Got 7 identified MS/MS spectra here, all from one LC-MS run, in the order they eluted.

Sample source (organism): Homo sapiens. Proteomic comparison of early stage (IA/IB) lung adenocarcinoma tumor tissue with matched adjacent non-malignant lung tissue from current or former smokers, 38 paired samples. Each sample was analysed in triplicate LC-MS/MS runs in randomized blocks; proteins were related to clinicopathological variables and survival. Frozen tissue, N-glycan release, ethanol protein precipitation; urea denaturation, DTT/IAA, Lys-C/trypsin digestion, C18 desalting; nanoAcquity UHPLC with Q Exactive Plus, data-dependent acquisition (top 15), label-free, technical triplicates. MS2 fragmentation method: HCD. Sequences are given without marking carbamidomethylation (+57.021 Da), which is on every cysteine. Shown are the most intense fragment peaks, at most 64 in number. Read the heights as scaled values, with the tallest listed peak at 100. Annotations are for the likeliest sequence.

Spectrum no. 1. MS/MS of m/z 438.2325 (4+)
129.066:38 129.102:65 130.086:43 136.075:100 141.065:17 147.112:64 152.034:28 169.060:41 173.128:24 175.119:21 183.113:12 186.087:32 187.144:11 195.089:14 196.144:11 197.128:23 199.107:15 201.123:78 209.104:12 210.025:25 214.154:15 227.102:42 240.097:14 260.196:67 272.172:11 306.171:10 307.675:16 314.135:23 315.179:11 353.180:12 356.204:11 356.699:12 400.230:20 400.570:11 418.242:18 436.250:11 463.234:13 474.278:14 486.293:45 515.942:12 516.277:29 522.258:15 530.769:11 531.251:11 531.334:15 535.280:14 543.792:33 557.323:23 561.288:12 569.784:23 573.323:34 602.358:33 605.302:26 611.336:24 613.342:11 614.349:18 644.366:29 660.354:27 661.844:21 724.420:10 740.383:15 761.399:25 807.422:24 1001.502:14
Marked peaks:
147.112 → y(1)
260.196 → y(2)
486.293 → y(4)
573.323 → y(5)
644.366 → y(6)
807.422 → y(7)
1001.502 → y(9)
569.784 → y(10)^2+
605.302 → y(11)^2+
661.844 → y(12)^2+
186.087 → b(2)
129.102 → y(1)-18
130.086 → y(1)-17
169.060 → b(2)-17
463.234 → b(9)-17^2+
314.135 → int. SPE
136.075 → immonium Y
Possible peptides: {"GQQLLAHGHYASPEIK picked at isotope +1": "good"}
Bond coverage: 11 of 15
From protein: Spectrin alpha chain, non-erythrocytic 1 (SPTAN1, Q13813)
Residues the ladder does not order: G1-Q2, Q3-L4, G8-H9, P13-E14

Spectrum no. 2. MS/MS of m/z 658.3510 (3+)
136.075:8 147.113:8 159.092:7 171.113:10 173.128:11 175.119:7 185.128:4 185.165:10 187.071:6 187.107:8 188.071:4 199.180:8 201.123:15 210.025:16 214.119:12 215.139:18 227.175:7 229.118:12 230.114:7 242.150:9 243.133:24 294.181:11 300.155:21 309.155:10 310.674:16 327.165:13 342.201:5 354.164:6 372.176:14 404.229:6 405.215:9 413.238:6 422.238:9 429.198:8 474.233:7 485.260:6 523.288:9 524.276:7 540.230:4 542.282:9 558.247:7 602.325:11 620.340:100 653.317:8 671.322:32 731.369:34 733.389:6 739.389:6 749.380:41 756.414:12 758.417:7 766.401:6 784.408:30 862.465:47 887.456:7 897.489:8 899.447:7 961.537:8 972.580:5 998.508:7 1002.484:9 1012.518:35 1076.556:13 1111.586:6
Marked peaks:
147.113 → y(1)
294.181 → y(2)
422.238 → y(3)
523.288 → y(4)
620.340 → y(5)
310.674 → y(5)^2+
749.380 → y(6)
862.465 → y(7)
961.537 → y(8)
1076.556 → y(9)
171.113 → b(2)
300.155 → b(3)
413.238 → b(4)
542.282 → b(5)
671.322 → b(6)
784.408 → b(7)
897.489 → b(8)
1012.518 → b(9)
1111.586 → b(10)
404.229 → y(3)-18
405.215 → y(3)-17
602.325 → y(5)-18
731.369 → y(6)-18
524.276 → b(5)-18
653.317 → b(6)-18
766.401 → b(7)-18
756.414 → a(7)
187.071 → int. GE
199.180 → int. IL-28
201.123 → int. LD-28
215.139 → int. EI-28
227.175 → int. IL
229.118 → int. LD
230.114 → int. TQ
243.133 → int. EI
309.155 → int. PTQ-18
327.165 → int. PTQ
342.201 → int. ILD
354.164 → int. EIE-18
372.176 → int. EIE
429.198 → int. GEIE
474.233 → int. PTQF
485.260 → int. IEEI
Possible peptides: {"LGEIEEILDVIEPTQFK": "firm"}
Bond coverage: 15 of 16
From protein: Serine/threonine-protein phosphatase 2A 56 kDa regulatory subunit alpha isoform (PPP2R5A, Q15172)
Residues the ladder does not order: L1-G2

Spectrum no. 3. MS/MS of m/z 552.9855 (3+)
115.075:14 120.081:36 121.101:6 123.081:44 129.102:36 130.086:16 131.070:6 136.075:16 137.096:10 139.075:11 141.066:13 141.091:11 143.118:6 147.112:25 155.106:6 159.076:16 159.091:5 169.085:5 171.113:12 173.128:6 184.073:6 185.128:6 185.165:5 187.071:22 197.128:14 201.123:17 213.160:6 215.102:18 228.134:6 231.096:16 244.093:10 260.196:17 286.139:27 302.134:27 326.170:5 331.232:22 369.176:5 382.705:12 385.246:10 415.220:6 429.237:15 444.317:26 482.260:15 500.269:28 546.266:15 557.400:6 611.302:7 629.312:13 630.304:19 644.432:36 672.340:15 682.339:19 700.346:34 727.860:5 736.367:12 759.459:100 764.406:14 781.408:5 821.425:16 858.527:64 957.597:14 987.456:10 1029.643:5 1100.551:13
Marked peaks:
147.112 → y(1)
260.196 → y(2)
331.232 → y(3)
444.317 → y(4)
557.400 → y(5)
644.432 → y(6)
759.459 → y(7)
858.527 → y(8)
957.597 → y(9)
187.071 → b(2)
286.139 → b(3)
500.269 → b(5)
629.312 → b(6)
700.346 → b(7)
1100.551 → b(11)
129.102 → y(1)-18
130.086 → y(1)-17
482.260 → b(5)-18
611.302 → b(6)-18
682.339 → b(7)-18
781.408 → b(8)-18
159.076 → a(2)
143.118 → int. AV-28
171.113 → int. AV
173.128 → int. SI-28
185.128 → int. LA
185.165 → int. VL-28
201.123 → int. SI
213.160 → int. VL
215.102 → int. DV
231.096 → int. TE
302.134 → int. TEA
385.246 → int. SILA
415.220 → int. LTEA
429.237 → int. DVLT
Possible peptides: {"ADVLTEAVVDSILAIK": "firm"}
Bond coverage: 13 of 15
From protein: T-complex protein 1 subunit zeta (CCT6A, P40227)
Residues the ladder does not order: A1-D2, L4-T5

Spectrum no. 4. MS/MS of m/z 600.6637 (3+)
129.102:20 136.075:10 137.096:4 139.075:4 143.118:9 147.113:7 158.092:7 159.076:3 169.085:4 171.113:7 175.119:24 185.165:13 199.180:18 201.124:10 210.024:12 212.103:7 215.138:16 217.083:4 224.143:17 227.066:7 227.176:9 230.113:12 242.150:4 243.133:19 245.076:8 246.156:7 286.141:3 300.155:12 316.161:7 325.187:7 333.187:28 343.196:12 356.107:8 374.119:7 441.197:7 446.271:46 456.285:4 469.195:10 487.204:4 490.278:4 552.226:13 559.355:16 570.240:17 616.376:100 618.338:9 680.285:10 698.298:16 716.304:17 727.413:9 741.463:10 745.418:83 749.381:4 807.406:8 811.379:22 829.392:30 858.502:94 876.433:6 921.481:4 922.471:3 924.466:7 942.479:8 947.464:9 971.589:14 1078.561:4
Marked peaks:
175.119 → y(1)
246.156 → y(2)
333.187 → y(3)
446.271 → y(4)
559.355 → y(5)
616.376 → y(6)
745.418 → y(7)
858.502 → y(8)
971.589 → y(9)
245.076 → b(2)
374.119 → b(3)
487.204 → b(4)
716.304 → b(6)
829.392 → b(7)
942.479 → b(8)
158.092 → y(1)-17
316.161 → y(3)-17
727.413 → y(7)-18
227.066 → b(2)-18
356.107 → b(3)-18
469.195 → b(4)-18
570.240 → b(5)-18
698.298 → b(6)-18
811.379 → b(7)-18
924.466 → b(8)-18
217.083 → a(2)
143.118 → int. GL-28
159.076 → int. SA
171.113 → int. GL
199.180 → int. LI-28
201.124 → int. IS
212.103 → int. TQ-18
215.138 → int. LT
227.176 → int. LI
230.113 → int. TQ
242.150 → int. QL
243.133 → int. EL
300.155 → int. LEG
325.187 → int. LTQ-18
343.196 → int. LTQ
Possible peptides: {"EDELTQLILEGLISAR": "firm"}
Bond coverage: 13 of 15
From protein: COP9 signalosome complex subunit 1 (GPS1, Q13098)
Residues the ladder does not order: E1-D2, T5-Q6

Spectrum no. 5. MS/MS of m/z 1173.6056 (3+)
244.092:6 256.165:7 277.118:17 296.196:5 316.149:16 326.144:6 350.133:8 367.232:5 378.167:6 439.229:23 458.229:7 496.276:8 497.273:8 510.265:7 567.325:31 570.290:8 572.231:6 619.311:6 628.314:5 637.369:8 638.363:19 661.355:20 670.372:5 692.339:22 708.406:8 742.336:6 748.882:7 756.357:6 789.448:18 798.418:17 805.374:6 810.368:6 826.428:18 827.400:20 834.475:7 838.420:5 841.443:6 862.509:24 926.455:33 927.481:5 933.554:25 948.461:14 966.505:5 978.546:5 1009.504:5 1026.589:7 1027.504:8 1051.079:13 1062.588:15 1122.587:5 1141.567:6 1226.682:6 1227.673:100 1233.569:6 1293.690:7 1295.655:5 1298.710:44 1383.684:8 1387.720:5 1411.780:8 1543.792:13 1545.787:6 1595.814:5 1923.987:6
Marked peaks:
661.355 → y(6)
789.448 → y(7)
1227.673 → y(11)
1298.710 → y(12)
1411.780 → y(13)
1923.987 → y(17)
256.165 → b(3)
570.290 → b(6)
756.357 → b(8)
827.400 → b(9)
926.455 → b(10)
1027.504 → b(11)
1383.684 → b(15)
1595.814 → b(17)
277.118 → y(2)-18
810.368 → b(9)-17
1009.504 → b(11)-18
1122.587 → b(12)-18
244.092 → int. NE
296.196 → int. PVV
326.144 → int. PNN
350.133 → int. YDA
367.232 → int. PVVA
378.167 → int. VYD
439.229 → int. PNNL
496.276 → int. PVVAE
567.325 → int. PNNLK
Possible peptides: {"AIAANEADAVTLDAGLVYDAYLAPNNLKPVVAEF": "good"}
Bond coverage: 13 of 33
From protein: Serotransferrin (TF, P02787)
Residues the ladder does not order: A1-A3, A4-E6, A7-D8, L12-G15, L16-V17, Y18-Y21, P24-L27, P29-F34

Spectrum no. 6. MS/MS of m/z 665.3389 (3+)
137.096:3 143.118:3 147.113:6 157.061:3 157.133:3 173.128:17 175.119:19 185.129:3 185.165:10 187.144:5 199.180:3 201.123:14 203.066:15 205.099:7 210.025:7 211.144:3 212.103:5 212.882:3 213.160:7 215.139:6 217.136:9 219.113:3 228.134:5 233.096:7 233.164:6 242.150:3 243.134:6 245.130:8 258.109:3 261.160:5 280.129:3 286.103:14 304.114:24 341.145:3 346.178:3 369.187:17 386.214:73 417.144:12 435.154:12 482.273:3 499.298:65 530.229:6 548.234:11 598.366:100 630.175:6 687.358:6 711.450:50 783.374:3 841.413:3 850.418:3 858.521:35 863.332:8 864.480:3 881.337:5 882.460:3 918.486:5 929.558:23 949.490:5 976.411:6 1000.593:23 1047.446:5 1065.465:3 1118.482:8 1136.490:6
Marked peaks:
175.119 → y(1)
386.214 → y(3)
499.298 → y(4)
598.366 → y(5)
711.450 → y(6)
858.521 → y(7)
929.558 → y(8)
1000.593 → y(9)
203.066 → b(2)
304.114 → b(3)
435.154 → b(4)
548.234 → b(5)
881.337 → b(8)
1065.465 → b(10)
1136.490 → b(11)
369.187 → y(3)-17
482.273 → y(4)-17
286.103 → b(3)-18
417.144 → b(4)-18
530.229 → b(5)-18
863.332 → b(8)-18
976.411 → b(9)-18
1047.446 → b(10)-18
1118.482 → b(11)-18
157.133 → int. IA-28
173.128 → int. SI-28
185.129 → int. IA
185.165 → int. LV-28
201.123 → int. SI
205.099 → int. TM-28
211.144 → int. LP
212.103 → int. PN
213.160 → int. LV
217.136 → int. MI-28
219.113 → int. AF
233.096 → int. TM
233.164 → int. FL-28
245.130 → int. MI
261.160 → int. FL
346.178 → int. TMI
Possible peptides: {"SDTMIMDSIAAFLVLPNR": "firm"}
Bond coverage: 13 of 17
From protein: Extended synaptotagmin-1 (ESYT1, Q9BSJ8)
Residues the ladder does not order: S1-D2, M6-S8, P16-N17

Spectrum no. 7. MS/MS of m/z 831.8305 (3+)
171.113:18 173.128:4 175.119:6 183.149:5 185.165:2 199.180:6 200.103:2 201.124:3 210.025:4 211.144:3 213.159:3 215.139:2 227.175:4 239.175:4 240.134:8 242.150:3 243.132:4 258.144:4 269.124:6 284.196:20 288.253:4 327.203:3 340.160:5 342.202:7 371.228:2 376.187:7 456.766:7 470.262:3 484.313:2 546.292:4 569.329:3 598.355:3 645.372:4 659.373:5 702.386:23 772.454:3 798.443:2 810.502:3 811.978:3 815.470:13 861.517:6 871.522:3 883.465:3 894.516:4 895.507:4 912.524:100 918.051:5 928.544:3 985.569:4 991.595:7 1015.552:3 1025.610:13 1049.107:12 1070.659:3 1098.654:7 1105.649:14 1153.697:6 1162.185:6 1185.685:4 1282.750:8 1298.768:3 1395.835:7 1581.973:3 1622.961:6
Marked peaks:
175.119 → y(1)
645.372 → y(5)
702.386 → y(6)
815.470 → y(7)
912.524 → y(8)
456.766 → y(8)^2+
1025.610 → y(9)
1153.697 → y(10)
1282.750 → y(11)
1395.835 → y(12)
1622.961 → y(14)
811.978 → y(14)^2+
861.517 → y(15)^2+
918.051 → y(16)^2+
991.595 → y(17)^2+
1049.107 → y(18)^2+
1105.649 → y(19)^2+
1162.185 → y(20)^2+
171.113 → b(2)
284.196 → b(3)
659.373 → b(6)
772.454 → b(7)
871.522 → b(8)
985.569 → b(9)
1098.654 → b(10)
1581.973 → b(14)
798.443 → y(7)-17
894.516 → y(8)-18
895.507 → y(8)-17
1070.659 → a(10)
183.149 → int. LP-28
185.165 → int. VI-28
199.180 → int. IL-28
211.144 → int. LP
213.159 → int. VI
215.139 → int. LE-28
227.175 → int. IL
240.134 → int. EK-18
242.150 → int. QI
243.132 → int. LE
258.144 → int. EK
327.203 → int. LVN
342.202 → int. ILD
371.228 → int. LEK
376.187 → int. LDF
470.262 → int. NLLE
484.313 → int. LLEK
Possible peptides: {"AVILDFLVNLLEKLPIGTQQIR": "firm"}
Bond coverage: 17 of 21
From protein: Collagen alpha-3(VI) chain (COL6A3, P12111)
Residues the ladder does not order: A1-V2, T18-I21